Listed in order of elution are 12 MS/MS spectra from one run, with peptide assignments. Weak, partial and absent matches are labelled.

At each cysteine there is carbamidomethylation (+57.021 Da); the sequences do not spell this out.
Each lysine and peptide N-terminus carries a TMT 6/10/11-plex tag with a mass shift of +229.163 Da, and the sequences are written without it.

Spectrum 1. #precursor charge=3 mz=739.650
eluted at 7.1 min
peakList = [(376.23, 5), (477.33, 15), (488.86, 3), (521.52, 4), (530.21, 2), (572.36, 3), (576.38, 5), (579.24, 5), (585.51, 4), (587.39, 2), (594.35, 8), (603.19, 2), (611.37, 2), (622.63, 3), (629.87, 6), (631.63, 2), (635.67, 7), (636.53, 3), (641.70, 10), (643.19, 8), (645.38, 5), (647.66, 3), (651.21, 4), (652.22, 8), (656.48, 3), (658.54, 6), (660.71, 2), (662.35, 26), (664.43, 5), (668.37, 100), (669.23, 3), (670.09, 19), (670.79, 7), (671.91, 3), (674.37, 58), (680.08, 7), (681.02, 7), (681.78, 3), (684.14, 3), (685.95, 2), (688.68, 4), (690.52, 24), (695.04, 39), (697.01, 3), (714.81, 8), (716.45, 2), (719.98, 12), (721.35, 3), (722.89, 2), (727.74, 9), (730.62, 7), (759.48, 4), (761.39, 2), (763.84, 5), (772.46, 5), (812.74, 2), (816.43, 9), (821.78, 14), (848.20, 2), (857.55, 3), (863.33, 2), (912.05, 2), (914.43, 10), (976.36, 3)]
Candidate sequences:
1. AS[Phospho]SHS[Phospho]SQTQGGGS[Phospho]VTK: doubtful, 25%
2. ASS[Phospho]HS[Phospho]SQTQGGGS[Phospho]VTK: doubtful, 25%
3. AS[Phospho]SHSS[Phospho]QTQGGGS[Phospho]VTK: doubtful, 20%
4. ASS[Phospho]HSS[Phospho]QTQGGGS[Phospho]VTK: doubtful, 15%
Localization is not certain.
Peak assignments for the leading candidate:
  674.37 b4-H2O
  477.33 y2
  821.78 b14-H3PO4++ or b13++
  914.43 y7
  816.43 y7-H3PO4
  643.19 b9-H2O++
  714.81 y12-H3PO4++
  594.35 b4-H3PO4
  576.38 y3
  772.46 b13-H3PO4++
  376.23 y1
  645.38 y4-H3PO4
  759.48 y6-H3PO4
  572.36 y9++
  488.86 b7-H3PO4++
  976.36 b7-H3PO4
  857.55 y6
  761.39 b5-H3PO4

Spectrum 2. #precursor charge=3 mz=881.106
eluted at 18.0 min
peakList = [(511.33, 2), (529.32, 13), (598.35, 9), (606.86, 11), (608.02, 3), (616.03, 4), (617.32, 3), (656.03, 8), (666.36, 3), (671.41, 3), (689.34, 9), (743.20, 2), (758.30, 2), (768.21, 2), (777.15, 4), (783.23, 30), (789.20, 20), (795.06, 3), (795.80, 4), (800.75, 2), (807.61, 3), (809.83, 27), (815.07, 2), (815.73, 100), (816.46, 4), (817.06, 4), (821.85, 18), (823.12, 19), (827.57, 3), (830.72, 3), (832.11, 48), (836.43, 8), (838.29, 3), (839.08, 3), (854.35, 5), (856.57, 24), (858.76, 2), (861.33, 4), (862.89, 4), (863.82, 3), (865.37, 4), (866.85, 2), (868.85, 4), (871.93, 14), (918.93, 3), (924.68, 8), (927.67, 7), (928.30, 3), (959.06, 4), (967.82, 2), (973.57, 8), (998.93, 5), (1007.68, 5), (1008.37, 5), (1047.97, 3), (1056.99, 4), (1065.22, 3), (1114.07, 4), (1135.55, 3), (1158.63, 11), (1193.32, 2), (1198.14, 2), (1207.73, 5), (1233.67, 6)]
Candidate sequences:
1. SPDS[Phospho]PKT[Phospho]PKS[Phospho]PSEK: fairly confident, 90%
Peak assignments:
  856.57 y5
  529.32 b3
  606.86 y7-H3PO4++
  598.35 b4-H3PO4
  689.34 y4
  656.03 y7++
  973.57 y10++
  1233.67 b7-H3PO4
  928.30 b10-H3PO4++
  671.41 y4-H2O
  511.33 b3-H2O

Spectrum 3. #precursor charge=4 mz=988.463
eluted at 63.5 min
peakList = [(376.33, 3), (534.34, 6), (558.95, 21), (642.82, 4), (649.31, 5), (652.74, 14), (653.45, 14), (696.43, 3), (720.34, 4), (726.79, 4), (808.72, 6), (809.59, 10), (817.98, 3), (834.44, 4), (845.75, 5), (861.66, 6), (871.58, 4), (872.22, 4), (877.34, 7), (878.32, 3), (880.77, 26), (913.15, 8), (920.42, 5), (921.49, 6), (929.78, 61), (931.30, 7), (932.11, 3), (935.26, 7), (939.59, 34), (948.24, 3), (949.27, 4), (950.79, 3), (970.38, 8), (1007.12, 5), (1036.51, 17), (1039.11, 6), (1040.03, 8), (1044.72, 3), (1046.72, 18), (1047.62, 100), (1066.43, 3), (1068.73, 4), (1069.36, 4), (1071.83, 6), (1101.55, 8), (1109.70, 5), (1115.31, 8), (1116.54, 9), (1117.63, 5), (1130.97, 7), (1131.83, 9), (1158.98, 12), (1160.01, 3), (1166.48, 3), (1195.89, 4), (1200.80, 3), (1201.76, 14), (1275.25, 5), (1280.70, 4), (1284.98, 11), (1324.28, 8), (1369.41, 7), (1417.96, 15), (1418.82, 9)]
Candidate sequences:
1. M[Oxidation]GGTDAVITNVSGSVSSAGRPAS[Phospho]AS[Phospho]PAPNANADGTK isolated at M+1: doubtful, 35%
2. M[Oxidation]GGTDAVITNVSGSVSSAGRPAS[Phospho]AS[Phospho]PAPN[Deamidated]ANADGTK: doubtful, 25%
3. M[Oxidation]GGTDAVITNVSGSVSS[Phospho]AGRPASAS[Phospho]PAPNANADGTK isolated at M+1: doubtful, 5%
Peak assignments for the leading candidate:
  929.78 y16++
  880.77 y15++ or y16-H3PO4++
  558.95 y9++
  1417.96 b27++
  1158.98 y21++ or y22-H3PO4++
  1284.98 b25-H3PO4++ or y11
  1116.54 y9
  877.34 b7
  534.34 y3
  649.31 y4
  1117.63 y9 iso1
  1109.70 y21-H3PO4++
  834.44 y6
  720.34 y5
  878.32 b7 iso1
  376.33 y1

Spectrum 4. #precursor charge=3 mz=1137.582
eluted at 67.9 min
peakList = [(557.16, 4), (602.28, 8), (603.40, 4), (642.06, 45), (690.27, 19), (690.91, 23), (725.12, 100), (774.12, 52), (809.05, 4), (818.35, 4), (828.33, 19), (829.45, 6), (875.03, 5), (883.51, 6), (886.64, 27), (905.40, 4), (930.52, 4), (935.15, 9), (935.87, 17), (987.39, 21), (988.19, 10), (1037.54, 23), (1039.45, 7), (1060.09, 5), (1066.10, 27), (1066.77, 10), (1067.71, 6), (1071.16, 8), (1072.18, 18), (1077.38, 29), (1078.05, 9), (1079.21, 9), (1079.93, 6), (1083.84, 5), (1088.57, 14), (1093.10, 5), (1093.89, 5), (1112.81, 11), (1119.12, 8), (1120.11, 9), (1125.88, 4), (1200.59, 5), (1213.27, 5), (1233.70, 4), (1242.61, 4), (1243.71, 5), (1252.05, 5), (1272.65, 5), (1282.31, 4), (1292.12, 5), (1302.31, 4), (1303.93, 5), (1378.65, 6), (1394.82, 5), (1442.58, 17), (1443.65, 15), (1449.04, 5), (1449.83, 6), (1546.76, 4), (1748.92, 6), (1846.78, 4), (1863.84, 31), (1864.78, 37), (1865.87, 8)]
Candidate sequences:
1. NAAAPAASSGSGTST[Phospho]PLIPS[Phospho]PKPEPEK isolated at M+1: tentative, 60%
2. NAAAPAASSGSGTS[Phospho]TPLIPS[Phospho]PKPEPEK isolated at M+1: doubtful, 25%
Localization is not certain.
Peak assignments for the leading candidate:
  725.12 b6 or y9-H3PO4++
  774.12 y9++
  642.06 y7++
  1864.78 b18 iso1
  1863.84 b18
  828.33 y5
  1442.58 b15-H3PO4
  935.87 y12++
  1443.65 b15-H3PO4 iso1
  1112.81 b21++
  1120.11 y15++
  602.28 y3
  1071.16 y15-H3PO4++
  829.45 y5 iso1
  1272.65 b13
  1242.61 b22-H3PO4++
  557.16 b4
  603.40 y3 iso1
  1546.76 y9
  1846.78 b18-NH3

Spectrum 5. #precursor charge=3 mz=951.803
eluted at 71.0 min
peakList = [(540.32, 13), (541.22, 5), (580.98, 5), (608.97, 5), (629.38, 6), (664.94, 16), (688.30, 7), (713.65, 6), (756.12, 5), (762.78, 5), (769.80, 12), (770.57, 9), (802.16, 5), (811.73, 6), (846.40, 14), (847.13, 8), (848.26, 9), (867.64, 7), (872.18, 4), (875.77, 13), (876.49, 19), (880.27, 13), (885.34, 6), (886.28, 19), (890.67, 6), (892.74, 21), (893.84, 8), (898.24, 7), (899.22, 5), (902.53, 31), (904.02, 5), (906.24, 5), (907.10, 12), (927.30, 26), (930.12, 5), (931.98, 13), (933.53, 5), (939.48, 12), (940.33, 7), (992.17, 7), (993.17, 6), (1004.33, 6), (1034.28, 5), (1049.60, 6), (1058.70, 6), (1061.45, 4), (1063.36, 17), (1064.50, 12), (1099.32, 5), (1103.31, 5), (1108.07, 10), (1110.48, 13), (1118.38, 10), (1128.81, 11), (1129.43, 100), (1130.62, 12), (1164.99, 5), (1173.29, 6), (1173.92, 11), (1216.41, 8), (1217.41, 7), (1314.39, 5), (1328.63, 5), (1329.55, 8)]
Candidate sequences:
1. RDFTNEAPPAPLPDASASPLS[Phospho]PHR isolated at M+1: leaning, 80%
2. RDFTNEAPPAPLPDASAS[Phospho]PLSPHR isolated at M+1: doubtful, 15%
Localization is not certain.
Peak assignments for the leading candidate:
  902.53 b15-H2O++
  1063.36 b7
  664.94 b10++
  875.77 b14++
  1064.50 b7 iso1
  769.80 b12++
  1173.92 b21-H3PO4++
  847.13 y16++
  688.30 y6-H3PO4
  608.97 y12-H3PO4++
  762.78 y14++
  1103.31 y21++
  1328.63 b10
  933.53 y9-H3PO4

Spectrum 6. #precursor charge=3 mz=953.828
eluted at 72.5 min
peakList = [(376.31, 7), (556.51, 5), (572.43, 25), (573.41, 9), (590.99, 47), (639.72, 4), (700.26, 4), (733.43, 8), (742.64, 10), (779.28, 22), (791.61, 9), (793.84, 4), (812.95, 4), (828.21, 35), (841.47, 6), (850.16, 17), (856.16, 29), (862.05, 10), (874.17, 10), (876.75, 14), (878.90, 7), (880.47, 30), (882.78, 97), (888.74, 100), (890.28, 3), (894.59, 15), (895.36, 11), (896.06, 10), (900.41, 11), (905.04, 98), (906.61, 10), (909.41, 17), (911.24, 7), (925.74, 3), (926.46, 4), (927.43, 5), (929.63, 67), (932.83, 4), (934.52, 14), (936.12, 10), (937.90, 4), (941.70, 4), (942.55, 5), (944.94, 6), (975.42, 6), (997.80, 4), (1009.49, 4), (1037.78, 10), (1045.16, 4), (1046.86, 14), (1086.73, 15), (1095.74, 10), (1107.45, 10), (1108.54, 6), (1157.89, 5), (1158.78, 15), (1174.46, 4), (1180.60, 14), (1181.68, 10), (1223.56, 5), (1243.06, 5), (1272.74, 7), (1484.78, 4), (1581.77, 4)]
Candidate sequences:
1. SPSGPVKS[Phospho]PPLS[Phospho]PVGTT[Phospho]PVK: tentative, 50%
2. SPSGPVKS[Phospho]PPLS[Phospho]PVGT[Phospho]TPVK: doubtful, 20%
3. S[Phospho]PSGPVKSPPLS[Phospho]PVGTT[Phospho]PVK: doubtful, 15%
4. S[Phospho]PSGPVKSPPLS[Phospho]PVGT[Phospho]TPVK: doubtful, 5%
Localization is not certain.
Peak assignments for the leading candidate:
  590.99 b8-H3PO4++
  828.21 b12-H3PO4++
  572.43 y3
  894.59 y6-NH3
  876.75 b13-H3PO4++ or b12++
  1095.74 b17-H3PO4++
  742.64 y12-H3PO4++ or y11++
  1107.45 y8
  573.41 y3 iso1
  791.61 y12++
  376.31 y1
  1108.54 y8 iso1
  556.51 b7++
  926.46 b14-H3PO4++
  1009.49 y8-H3PO4
  1581.77 y12
  1484.78 y11

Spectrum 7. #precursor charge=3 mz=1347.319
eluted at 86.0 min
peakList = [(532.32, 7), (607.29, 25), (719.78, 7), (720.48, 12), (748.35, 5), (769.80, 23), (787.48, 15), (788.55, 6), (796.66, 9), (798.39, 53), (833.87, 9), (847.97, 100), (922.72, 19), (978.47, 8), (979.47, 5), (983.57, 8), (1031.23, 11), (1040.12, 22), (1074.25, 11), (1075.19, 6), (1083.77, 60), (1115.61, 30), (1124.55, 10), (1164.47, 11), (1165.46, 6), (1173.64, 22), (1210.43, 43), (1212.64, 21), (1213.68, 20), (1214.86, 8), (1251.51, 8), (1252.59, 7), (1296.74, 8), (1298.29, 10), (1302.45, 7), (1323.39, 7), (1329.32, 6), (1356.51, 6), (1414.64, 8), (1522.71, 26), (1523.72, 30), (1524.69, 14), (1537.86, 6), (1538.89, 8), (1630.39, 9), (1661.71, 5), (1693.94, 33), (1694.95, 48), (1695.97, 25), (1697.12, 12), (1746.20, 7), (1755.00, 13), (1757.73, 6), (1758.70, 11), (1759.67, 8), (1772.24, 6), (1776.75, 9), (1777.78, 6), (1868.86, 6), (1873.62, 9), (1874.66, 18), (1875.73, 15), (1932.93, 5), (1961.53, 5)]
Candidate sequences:
1. EAKPGAAEPEVGVPSSLSPSS[Phospho]PSSSWTETDVEER isolated at M+2: tentative, 40%
2. EAKPGAAEPEVGVPSSLS[Phospho]PSSPSSSWTETDVEER isolated at M+2: doubtful, 25%
3. EAKPGAAEPEVGVPS[Phospho]SLSPSSPSSSWTETDVEER isolated at M+2: doubtful, 15%
4. EAKPGAAEPEVGVPSS[Phospho]LSPSSPSSSWTETDVEER isolated at M+2: doubtful, 5%
Localization is not certain.
Peak assignments for the leading candidate:
  847.97 b13++
  798.39 b12++
  1693.94 b13
  1523.72 y13 iso1
  1115.61 y20-H2O++
  1522.71 y13
  607.29 b8++
  769.80 b11++
  1212.64 b8
  787.48 b3
  1164.47 y9
  1758.70 y15-H2O
  1074.25 b18-H2O++
  1298.29 b22-H2O++
  1124.55 y20++
  1776.75 y15
  1873.62 y16
  978.47 y8
  532.32 y4
  1537.86 b11
  1165.46 y9 iso1
  1777.78 y15 iso1
  788.55 b3 iso1
  748.35 y6
  979.47 y8 iso1

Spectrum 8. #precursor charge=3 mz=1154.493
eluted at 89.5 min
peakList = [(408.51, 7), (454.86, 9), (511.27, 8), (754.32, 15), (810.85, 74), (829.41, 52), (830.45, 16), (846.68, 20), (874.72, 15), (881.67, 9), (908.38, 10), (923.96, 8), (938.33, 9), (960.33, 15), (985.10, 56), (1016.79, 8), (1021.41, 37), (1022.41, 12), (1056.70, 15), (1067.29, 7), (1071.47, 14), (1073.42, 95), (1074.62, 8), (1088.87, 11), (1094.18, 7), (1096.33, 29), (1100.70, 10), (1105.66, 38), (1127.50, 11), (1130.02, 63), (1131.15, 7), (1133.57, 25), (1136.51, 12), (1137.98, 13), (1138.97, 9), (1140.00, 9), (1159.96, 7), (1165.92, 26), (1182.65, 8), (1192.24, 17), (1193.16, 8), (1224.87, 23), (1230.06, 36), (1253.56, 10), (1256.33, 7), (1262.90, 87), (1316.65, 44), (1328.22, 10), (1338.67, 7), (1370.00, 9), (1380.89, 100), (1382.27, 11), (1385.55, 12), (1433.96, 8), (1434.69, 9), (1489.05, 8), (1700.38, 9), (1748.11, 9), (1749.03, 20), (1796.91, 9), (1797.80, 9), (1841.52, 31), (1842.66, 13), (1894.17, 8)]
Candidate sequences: not identified

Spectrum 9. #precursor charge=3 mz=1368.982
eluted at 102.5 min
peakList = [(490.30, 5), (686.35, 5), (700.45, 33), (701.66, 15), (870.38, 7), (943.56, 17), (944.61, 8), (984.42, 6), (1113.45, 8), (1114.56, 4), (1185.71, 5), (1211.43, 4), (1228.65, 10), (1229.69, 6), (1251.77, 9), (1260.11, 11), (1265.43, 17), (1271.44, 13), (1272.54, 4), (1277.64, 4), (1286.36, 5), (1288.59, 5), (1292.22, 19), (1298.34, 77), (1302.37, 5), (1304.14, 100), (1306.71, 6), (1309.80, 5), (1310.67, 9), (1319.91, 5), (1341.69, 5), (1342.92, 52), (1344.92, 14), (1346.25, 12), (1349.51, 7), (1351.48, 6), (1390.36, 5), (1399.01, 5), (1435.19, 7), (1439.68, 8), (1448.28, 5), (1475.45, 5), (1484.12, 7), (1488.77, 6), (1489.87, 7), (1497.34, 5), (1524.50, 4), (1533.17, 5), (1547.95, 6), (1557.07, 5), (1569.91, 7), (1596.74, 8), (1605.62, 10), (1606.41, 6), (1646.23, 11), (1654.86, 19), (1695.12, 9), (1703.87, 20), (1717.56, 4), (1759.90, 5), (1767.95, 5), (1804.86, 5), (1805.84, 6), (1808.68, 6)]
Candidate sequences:
1. KVTSS[Phospho]PITS[Phospho]EEES[Phospho]NLSNDFIDENGLPINK: doubtful, 20%
2. KVTSS[Phospho]PITSEEES[Phospho]NLS[Phospho]NDFIDENGLPINK: doubtful, 10%
3. KVTSS[Phospho]PIT[Phospho]S[Phospho]EEESNLSNDFIDENGLPINK: doubtful, 10%
4. KVTSS[Phospho]PITS[Phospho]EEESNLS[Phospho]NDFIDENGLPINK: doubtful, 5%
Localization is not certain.
Peak assignments for the leading candidate:
  700.45 y4
  943.56 b5-H3PO4
  1260.11 b18-H3PO4++
  1228.65 y9
  1251.77 b7 or b17++
  1113.45 y8
  944.61 b5-H3PO4 iso1
  870.38 y6
  1435.19 y23-H3PO4++
  1805.84 y14 iso1
  1488.77 y11
  984.42 y7
  1229.69 y9 iso1
  1804.86 y14
  1341.69 y10
  1390.36 b20-H3PO4++
  490.30 y2
  686.35 b2
  1114.56 y8 iso1

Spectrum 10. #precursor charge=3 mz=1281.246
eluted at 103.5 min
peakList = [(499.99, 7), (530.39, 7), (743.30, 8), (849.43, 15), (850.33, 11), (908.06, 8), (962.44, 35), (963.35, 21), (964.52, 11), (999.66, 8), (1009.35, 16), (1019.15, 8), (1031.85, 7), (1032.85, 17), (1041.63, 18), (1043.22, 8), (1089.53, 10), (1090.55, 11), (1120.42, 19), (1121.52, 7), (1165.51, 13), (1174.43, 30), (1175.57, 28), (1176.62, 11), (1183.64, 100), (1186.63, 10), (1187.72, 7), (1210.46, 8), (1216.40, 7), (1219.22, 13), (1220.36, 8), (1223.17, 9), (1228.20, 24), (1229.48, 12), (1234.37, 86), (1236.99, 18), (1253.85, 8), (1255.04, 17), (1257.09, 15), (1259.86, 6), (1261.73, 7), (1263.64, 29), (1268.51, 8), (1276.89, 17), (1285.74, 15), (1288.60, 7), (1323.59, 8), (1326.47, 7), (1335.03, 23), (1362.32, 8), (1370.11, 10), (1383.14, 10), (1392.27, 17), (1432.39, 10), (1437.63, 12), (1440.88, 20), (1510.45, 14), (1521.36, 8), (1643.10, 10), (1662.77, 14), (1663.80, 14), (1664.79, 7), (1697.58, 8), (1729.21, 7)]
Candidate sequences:
1. FASAENIPDLPYDYSSSLESVADETS[Phospho]PEREGR isolated at M+1: doubtful, 20%
2. FASAEN[Deamidated]IPDLPYDYSSSLESVADETS[Phospho]PEREGR: doubtful, 15%
3. FASAENIPDLPYDYSS[Phospho]SLESVADETSPEREGR isolated at M+1: doubtful, 15%
4. FASAENIPDLPYDYSSS[Phospho]LESVADETSPEREGR isolated at M+1: doubtful, 10%
Peak assignments for the leading candidate:
  962.44 b7
  1174.43 b9
  1175.57 b9 iso1
  963.35 b7 iso1
  849.43 b6
  1662.77 b13 or b28++
  1165.51 b19++
  1229.48 y21++
  1697.58 y30++
  1268.51 y22-H2O++
  743.30 y6
  530.39 b8++
  1326.47 y11

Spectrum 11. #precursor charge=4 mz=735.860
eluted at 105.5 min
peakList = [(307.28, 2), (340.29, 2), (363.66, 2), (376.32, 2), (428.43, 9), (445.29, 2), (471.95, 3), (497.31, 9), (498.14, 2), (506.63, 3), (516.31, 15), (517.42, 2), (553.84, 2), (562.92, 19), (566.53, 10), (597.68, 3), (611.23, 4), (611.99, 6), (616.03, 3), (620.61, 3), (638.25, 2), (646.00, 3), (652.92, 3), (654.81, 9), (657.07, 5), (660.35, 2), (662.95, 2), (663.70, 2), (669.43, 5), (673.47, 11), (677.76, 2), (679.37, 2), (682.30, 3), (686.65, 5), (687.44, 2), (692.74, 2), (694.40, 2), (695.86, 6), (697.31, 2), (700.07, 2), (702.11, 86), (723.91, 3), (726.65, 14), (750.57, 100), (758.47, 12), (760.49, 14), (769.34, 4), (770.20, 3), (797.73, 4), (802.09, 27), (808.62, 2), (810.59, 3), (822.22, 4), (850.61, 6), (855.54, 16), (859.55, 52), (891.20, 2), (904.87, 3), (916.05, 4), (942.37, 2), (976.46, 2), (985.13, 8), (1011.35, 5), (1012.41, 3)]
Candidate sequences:
1. SQAPLESS[Phospho]LDSLGDVFLDS[Phospho]GRK isolated at M+1: leaning, 80%
2. SQAPLES[Phospho]SLDSLGDVFLDS[Phospho]GRK isolated at M+1: doubtful, 15%
Localization is not certain.
Peak assignments for the leading candidate:
  702.11 y10++
  859.55 y13++
  802.09 y12++
  562.92 b9-H3PO4++
  855.54 b6 or b14++
  516.31 b3
  760.49 b12-H2O++
  726.65 b5
  758.47 y11++
  673.47 y9++
  566.53 y7++
  428.43 b6++ or b2-NH3
  916.05 y14++
  652.92 y10-H3PO4++
  810.59 y13-H3PO4++
  376.32 y1

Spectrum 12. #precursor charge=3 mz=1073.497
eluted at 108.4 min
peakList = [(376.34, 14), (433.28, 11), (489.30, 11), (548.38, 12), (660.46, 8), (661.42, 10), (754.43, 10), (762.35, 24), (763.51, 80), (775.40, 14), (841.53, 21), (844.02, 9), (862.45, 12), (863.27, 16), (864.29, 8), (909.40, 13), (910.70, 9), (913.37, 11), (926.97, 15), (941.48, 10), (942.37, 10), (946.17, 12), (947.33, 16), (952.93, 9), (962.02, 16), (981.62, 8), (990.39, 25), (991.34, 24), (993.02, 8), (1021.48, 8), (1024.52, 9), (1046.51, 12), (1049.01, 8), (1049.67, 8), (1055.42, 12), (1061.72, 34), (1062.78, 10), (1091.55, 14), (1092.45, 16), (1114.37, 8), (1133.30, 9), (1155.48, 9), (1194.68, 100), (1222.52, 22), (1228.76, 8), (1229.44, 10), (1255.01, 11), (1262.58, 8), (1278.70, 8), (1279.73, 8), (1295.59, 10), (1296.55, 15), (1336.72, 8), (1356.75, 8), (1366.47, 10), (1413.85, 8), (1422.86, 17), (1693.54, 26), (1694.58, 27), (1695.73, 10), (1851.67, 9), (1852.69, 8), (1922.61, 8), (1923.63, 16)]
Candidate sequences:
1. IFIEDTDSET[Phospho]EDFAGFTQSDLNGK isolated at M+1: doubtful, 30%
2. IFIEDTDS[Phospho]ETEDFAGFTQSDLNGK isolated at M+1: doubtful, 25%
3. IFIEDT[Phospho]DSETEDFAGFTQSDLNGK isolated at M+1: doubtful, 10%
4. IFIEDTDSET[Phospho]EDFAGFTQSDLN[Deamidated]GK: doubtful, 10%
Peak assignments for the leading candidate:
  1194.68 y20-H3PO4++
  990.39 b15++ or y7
  1222.52 b19++
  962.02 b14++
  775.40 y5
  1091.55 y8
  376.34 y1
  862.45 y6
  913.37 b14-H3PO4++
  433.28 y2
  941.48 b15-H3PO4++
  1295.59 y10
  1851.67 b13
  844.02 b12-H2O++
  952.93 b14-H2O++
  1852.69 b13 iso1
  1278.70 y10-NH3
  1114.37 b17++
  981.62 b15-H2O++
  1262.58 b9-NH3
  660.46 y4

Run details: Sample source (organism): Homo sapiens. Recorded for this sample: strain: HEK293T; material: cells; extract: phosphopeptide enrichment (Fe-NTA); fraction: 5. Proteins were proteolysed with trypsin. Instrument: Orbitrap Fusion Lumos (fragmentation by CID). Low-resolution MS/MS; allow 0.5 m/z on fragment masses.